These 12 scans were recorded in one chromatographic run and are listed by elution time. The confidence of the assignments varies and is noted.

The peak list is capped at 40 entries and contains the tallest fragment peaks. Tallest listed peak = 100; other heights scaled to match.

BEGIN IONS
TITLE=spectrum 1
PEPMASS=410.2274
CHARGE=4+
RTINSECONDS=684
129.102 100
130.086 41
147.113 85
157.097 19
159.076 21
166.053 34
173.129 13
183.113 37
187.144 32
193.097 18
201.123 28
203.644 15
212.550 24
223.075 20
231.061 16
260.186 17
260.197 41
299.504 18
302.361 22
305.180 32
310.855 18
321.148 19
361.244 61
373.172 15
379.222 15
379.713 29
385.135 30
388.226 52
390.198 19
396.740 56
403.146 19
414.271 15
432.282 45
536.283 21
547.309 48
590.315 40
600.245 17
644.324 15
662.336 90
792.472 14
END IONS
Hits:
1. KKPPINNPSDDATIK [99%]
Mods: none
Chemical formula: C71H120N20O24
Theoretical neutral mass: 1636.8784 Da
Precursor error: +1.3 ppm
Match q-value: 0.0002
Specificity: one end was not made by the enzyme
Order taken from the database: P3-N7, P8-S9
Marked peaks: b2²⁺ = 129.102, y1-NH3 = 130.086, y1 = 147.113, internal DD = 231.061, y2 = 260.197, y3 = 361.244, b7-NH3²⁺ = 388.226, b7²⁺ = 396.740, internal DDAT = 403.146, y4-H2O = 414.271, y4 = 432.282, internal PPINN = 536.283, y5 = 547.309, y6-H2O = 644.324, y6 = 662.336, b7 = 792.472

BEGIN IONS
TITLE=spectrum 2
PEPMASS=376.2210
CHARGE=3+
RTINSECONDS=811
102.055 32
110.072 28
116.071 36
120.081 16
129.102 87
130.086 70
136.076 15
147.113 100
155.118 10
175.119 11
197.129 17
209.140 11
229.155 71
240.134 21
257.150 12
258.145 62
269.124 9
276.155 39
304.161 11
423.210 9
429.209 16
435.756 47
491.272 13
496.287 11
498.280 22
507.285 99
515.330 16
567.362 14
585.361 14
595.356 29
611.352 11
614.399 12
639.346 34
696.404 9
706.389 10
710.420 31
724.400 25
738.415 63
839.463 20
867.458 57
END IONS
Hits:
1. IE[+14.0157]ERPIVEK [90%]
Mods: methylation on E2
Chemical formula: C50H87N13O16
Theoretical neutral mass: 1125.6394 Da
Precursor error: +1.6 ppm
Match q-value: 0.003
Order taken from the database: E3-R4, I6-V7
Marked peaks: Imm-E = 102.055, y1-H2O = 129.102, y1-NH3 = 130.086, y1 = 147.113, a2 = 229.155, b2 = 257.150, y2-H2O = 258.145, y2 = 276.155, internal E[+14.0157]ER = 429.209, y7²⁺ = 435.756, internal ERPI = 496.287, y8-H2O²⁺ = 498.280, y8²⁺ = 507.285, y5 = 585.361, a5 = 611.352, b5 = 639.346

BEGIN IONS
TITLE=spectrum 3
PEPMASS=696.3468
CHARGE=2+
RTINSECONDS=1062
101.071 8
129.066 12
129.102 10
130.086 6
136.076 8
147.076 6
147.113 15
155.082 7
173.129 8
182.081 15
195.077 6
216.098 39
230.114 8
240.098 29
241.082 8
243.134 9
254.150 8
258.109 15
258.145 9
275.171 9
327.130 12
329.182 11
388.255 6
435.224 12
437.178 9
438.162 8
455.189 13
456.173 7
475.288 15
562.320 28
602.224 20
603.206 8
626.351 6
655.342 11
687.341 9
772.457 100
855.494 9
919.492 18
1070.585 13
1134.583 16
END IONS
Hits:
1. QQ[+0.9840]SQM[+15.9949]PLSSLQK [85%]
2. Q[+0.9840]QSQM[+15.9949]PLSSLQK [15%]
The peaks do not settle the modification site.
Mods: deamidation on Q2 and oxidation on M5
Chemical formula: C57H98N16O22S
Theoretical neutral mass: 1390.6762 Da
Precursor error: +2.0 ppm
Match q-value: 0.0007
Order taken from the database: Q1-Q2, S3-Q4, P6-L7
Marked peaks, taking the likeliest candidate: a1 = 101.071, y1-H2O = 129.102, y1-NH3 = 130.086, y1 = 147.113, internal SQ = 216.098, a2 = 230.114, b2-H2O = 240.098, b2-NH3 = 241.082, b2 = 258.109, y2-NH3 = 258.145, y2 = 275.171, b3-H2O = 327.130, internal SLQ = 329.182, y3 = 388.255, b4-H2O = 455.189, b4-NH3 = 456.173, y4 = 475.288, y5 = 562.320, b5-H2O = 602.224, b5-NH3 = 603.206, internal PLSSLQ = 626.351, parent-H2O²⁺ = 687.341, y7 = 772.457, y8-CH4SO = 855.494, y8 = 919.492, y10-CH4SO = 1070.585, y10 = 1134.583

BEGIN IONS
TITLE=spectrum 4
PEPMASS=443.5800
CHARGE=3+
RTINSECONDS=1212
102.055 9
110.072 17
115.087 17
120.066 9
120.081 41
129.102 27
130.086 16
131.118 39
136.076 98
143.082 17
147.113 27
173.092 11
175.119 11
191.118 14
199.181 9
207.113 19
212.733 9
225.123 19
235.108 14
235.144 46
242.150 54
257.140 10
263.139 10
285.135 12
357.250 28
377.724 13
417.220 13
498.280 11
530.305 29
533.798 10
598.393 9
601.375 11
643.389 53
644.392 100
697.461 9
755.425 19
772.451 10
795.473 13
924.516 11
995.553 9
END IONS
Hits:
1. VYAAQ[+0.9840]TSHLPLK [99%]
Mods: deamidation on Q5
Chemical formula: C61H97N15O18
Theoretical neutral mass: 1327.7136 Da
Precursor error: +3.4 ppm
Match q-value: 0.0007
Order taken from the database: V1-Y2, T6-L9, P10-L11
Marked peaks: Imm-H = 110.072, y1-H2O = 129.102, y1-NH3 = 130.086, Imm-Y = 136.076, y1 = 147.113, a2 = 235.144, b2 = 263.139, y3 = 357.250, y9²⁺ = 498.280, y10²⁺ = 533.798, y7 = 795.473, y8 = 924.516, y9 = 995.553

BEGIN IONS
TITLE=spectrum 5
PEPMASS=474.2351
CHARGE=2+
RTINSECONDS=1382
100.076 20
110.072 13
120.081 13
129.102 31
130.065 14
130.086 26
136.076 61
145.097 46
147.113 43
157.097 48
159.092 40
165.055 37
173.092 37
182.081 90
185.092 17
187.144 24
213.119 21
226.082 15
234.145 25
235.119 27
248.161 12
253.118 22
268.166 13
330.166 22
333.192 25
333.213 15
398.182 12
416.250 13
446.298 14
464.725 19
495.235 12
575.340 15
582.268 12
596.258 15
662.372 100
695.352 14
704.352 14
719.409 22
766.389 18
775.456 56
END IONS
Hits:
1. SPPHYLAY [50%]
2. SPPHYIAY [50%]
Leucine and isoleucine cannot be told apart here.
Marked peaks, taking the likeliest candidate: Imm-H = 110.072, Imm-Y = 136.076, a2 = 157.097, y1 = 182.081, b2 = 185.092, y2 = 253.118, internal PHY = 398.182, internal PPHY = 495.235, b5 = 582.268, b6 = 695.352, b7 = 766.389

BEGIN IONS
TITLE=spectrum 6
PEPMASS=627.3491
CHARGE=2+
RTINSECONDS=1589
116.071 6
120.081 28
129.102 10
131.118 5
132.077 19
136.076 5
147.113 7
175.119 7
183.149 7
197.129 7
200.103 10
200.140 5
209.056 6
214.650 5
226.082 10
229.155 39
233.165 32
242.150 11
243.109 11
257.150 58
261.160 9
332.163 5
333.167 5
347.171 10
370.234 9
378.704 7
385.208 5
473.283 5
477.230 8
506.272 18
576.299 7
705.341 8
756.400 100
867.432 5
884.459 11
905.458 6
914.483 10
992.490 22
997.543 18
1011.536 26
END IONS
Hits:
1. IE[+14.0157]LQPGELNAR [90%]
Mods: methylation on E2
Chemical formula: C54H92N16O18
Theoretical neutral mass: 1252.6776 Da
Precursor error: +4.9 ppm
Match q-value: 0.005
Order taken from the database: I1-E2, P5-E7, L8-A10
Marked peaks: y1 = 175.119, a2 = 229.155, internal LQ = 242.150, b2 = 257.150, b3 = 370.234, y7²⁺ = 378.704, internal E[+14.0157]LQ = 385.208, y4 = 473.283, y7 = 756.400, y8-NH3 = 867.432, y8 = 884.459, y9 = 997.543

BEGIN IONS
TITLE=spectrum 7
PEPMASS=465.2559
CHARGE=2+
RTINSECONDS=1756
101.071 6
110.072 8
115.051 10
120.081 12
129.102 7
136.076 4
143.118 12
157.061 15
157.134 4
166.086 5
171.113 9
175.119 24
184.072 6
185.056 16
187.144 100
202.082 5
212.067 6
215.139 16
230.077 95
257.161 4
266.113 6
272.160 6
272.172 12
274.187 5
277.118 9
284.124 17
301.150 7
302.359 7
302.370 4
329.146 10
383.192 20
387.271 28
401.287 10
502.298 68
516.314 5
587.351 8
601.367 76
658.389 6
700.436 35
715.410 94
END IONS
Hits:
1. NN[+0.9840]VVDLVR [55%]
2. N[+0.9840]NVVDLVR [40%]
The peaks do not settle the modification site.
Marked peaks, taking the likeliest candidate: y1 = 175.119, a2 = 202.082, b2-H2O = 212.067, b2 = 230.077, y2-NH3 = 257.161, y2 = 274.187, a3 = 301.150, b3 = 329.146, y3 = 387.271, y4 = 502.298, y5 = 601.367, y6 = 700.436

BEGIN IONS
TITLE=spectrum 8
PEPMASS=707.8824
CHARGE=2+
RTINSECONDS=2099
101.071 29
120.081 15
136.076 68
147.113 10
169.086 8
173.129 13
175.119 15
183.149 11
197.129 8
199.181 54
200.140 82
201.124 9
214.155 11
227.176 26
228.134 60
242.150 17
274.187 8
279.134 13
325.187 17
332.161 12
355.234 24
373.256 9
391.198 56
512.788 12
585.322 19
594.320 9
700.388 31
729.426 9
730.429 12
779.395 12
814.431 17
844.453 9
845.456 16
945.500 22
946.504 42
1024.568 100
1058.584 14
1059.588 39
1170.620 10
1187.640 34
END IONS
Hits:
1. NLYPLNPEQ[+0.9840]VVK [65%]
2. something unlisted [35%]
Marked peaks: Imm-Y = 136.076, y1 = 147.113, a2 = 200.140, b2 = 228.134, internal PLN = 325.187, b3 = 391.198, y9²⁺ = 512.788, y5-H2O = 585.322, y10²⁺ = 594.320, y6 = 700.388, y7 = 814.431, y9 = 1024.568, y10 = 1187.640

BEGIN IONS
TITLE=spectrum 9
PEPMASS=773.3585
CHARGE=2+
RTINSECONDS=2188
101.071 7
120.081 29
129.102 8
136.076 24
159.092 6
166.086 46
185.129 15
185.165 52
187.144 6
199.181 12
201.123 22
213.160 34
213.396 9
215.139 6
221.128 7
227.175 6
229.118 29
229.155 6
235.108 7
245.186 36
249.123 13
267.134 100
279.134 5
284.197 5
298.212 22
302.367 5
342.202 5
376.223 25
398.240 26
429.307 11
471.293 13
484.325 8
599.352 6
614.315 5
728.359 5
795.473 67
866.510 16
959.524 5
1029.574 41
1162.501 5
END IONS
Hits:
1. VELGSQNYDSSVTF [90%]
Mods: none
Chemical formula: C67H100N16O26
Theoretical neutral mass: 1544.6995 Da
Precursor error: +1.9 ppm
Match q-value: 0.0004
Specificity: one end was not made by the enzyme
Order taken from the database: V1-E2, G4-Q6, Y8-V12
Marked peaks: Imm-Q = 101.071, Imm-F = 120.081, Imm-Y = 136.076, y1 = 166.086, a2 = 201.123, b2 = 229.118, y2-H2O = 249.123, y2 = 267.134, b3 = 342.202, b6 = 614.315, b7 = 728.359, b11-H2O = 1162.501

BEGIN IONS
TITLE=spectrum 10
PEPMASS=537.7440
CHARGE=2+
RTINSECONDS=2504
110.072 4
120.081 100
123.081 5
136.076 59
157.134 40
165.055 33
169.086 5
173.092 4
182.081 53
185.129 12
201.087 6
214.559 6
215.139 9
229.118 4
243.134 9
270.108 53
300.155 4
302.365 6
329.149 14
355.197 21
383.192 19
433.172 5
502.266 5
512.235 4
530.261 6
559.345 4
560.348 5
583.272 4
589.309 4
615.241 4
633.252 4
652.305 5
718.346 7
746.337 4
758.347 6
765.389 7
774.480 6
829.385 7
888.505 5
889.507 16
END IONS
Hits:
1. EAYPGDIFY [98%]
Mods: none
Chemical formula: C52H67N9O16
Theoretical neutral mass: 1073.4706 Da
Precursor error: +2.7 ppm
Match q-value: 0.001
Specificity: one end was not made by the enzyme
Order taken from the database: E1-A2, Y3-D6
Marked peaks: Imm-F = 120.081, Imm-Y = 136.076, a2 = 173.092, y1 = 182.081, b2 = 201.087, internal DI = 229.118, internal PGD = 270.108, y2 = 329.149, internal PGDI = 383.192, internal YPGD = 433.172, internal PGDIF = 530.261, b6-H2O = 615.241, b6 = 633.252, a7 = 718.346, b7 = 746.337

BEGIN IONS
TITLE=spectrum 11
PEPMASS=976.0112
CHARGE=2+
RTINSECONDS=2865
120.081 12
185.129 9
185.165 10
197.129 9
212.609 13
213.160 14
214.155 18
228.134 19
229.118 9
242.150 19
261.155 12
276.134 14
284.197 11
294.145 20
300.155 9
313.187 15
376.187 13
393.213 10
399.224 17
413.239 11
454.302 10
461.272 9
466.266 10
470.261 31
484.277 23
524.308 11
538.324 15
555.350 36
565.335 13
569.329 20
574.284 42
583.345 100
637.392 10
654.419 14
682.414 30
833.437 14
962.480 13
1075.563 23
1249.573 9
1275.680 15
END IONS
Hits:
1. QLASFQSILESGDLSINK as its M+1 isotope [80%]
2. QLASFQ[+0.9840]SILESGDLSINK [10%]
Deamidation and a 13C precursor both add about 1 Da.
Marked peaks, taking the likeliest candidate: Imm-F = 120.081, a2 = 214.155, b2 = 242.150, y2 = 261.155, b3 = 313.187, y4 = 461.272, y8 = 833.437, y9 = 962.480, y10 = 1075.563, y12 = 1275.680

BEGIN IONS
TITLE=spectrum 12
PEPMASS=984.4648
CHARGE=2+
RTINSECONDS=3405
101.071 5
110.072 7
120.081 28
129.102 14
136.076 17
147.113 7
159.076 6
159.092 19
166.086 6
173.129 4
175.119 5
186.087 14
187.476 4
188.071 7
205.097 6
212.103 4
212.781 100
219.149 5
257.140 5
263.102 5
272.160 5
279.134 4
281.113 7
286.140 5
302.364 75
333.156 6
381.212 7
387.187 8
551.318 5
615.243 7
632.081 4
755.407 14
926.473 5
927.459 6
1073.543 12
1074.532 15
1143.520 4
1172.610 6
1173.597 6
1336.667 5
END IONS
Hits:
1. TGLDMNYVFGN[+0.9840]GFGIYAK [95%]
Mods: deamidation on N11
Chemical formula: C91H130N20O27S
Theoretical neutral mass: 1966.9135 Da
Precursor error: +0.8 ppm
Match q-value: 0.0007
Order taken from the database: T1-G2, M5-N6, G10-N11, G12-F13, G14-I15, Y16-A17
Marked peaks: Imm-F = 120.081, y1-H2O = 129.102, Imm-Y = 136.076, y1 = 147.113, b2 = 159.076, b3 = 272.160, internal GLD = 286.140, y3 = 381.212, b4 = 387.187, y5 = 551.318, b6-NH3 = 615.243, y7 = 755.407, y9 = 927.459, y10 = 1074.532, y11 = 1173.597, y12 = 1336.667

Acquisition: Origin (species): Legionella pneumophila. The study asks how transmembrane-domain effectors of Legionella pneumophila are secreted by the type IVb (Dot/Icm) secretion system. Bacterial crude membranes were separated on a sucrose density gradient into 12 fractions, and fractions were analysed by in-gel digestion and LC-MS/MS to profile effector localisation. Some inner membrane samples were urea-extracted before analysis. Peptides were generated by digestion with trypsin. Run on Q Exactive, fragmented with HCD.